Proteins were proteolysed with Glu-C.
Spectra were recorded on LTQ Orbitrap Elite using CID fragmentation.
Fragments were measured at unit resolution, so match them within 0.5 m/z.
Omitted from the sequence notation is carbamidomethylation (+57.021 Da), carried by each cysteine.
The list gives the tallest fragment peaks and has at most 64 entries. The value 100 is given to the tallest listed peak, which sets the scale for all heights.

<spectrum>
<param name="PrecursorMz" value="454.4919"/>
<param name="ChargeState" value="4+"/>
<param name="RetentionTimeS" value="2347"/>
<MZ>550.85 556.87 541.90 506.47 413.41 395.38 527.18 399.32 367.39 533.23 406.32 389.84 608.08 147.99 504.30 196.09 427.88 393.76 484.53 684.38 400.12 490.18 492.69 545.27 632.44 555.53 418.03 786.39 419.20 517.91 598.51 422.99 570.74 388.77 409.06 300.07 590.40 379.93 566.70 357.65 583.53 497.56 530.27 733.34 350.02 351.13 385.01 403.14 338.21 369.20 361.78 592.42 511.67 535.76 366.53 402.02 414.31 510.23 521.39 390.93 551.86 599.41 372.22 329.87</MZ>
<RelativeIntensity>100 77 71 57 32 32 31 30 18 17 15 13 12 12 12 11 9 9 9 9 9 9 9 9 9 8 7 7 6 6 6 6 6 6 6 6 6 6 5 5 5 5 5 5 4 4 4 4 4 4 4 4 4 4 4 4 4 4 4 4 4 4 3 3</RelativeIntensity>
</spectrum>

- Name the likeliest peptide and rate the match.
  LRRGQADTLATQREAE, very high

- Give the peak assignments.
  147.99 is y1; 367.39 is y6++; 395.38 is b11+++; 399.32 is b7++; 490.18 is b13+++; 504.30 is y4; 506.47 is b9++; 541.90 is b10++; 556.87 is b15+++; 592.42 is b11++; 632.44 is y5; 733.34 is y6; 786.39 is y7-H2O

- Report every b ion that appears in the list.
  b7, b9, b10, b11, b13 and b15.

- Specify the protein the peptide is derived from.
  Eukaryotic translation initiation factor 3 subunit A (tif32, O74760), residues 569 to 584.